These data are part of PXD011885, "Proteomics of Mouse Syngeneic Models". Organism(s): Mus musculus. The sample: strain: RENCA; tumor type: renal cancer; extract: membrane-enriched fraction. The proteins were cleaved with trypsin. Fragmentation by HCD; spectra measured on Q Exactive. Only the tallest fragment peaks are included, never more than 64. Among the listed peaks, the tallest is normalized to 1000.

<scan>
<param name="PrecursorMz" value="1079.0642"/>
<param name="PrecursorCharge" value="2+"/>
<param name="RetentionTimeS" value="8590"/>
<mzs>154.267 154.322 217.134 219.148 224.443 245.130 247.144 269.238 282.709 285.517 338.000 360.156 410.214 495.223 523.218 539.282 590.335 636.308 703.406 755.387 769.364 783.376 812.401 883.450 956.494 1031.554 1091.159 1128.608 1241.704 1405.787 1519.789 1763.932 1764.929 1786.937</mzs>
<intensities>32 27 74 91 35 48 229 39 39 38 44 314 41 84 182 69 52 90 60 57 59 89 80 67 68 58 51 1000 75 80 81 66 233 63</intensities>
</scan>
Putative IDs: {"FVFPFDYLPAEQLC(cam)IVAK": "fairly confident"}
Modifications: carbamidomethylation on C14 | Elemental formula: C105H153N21O26S | Theoretical neutral mass: 2156.1016 Da | Cleavages seen: 8 of 17
Annotated peaks: internal FP-CO 217.134 | a2 219.148 | internal FP 245.130 | b2 247.144 | internal PFD 360.156 | internal PFDY 523.218 | internal PAEQL 539.282 | y5 590.335 | internal PFDYL 636.308 | y6 703.406 | y9 1031.554 | y10 1128.608 | y11 1241.704 | y13 1519.789 | y15 1763.932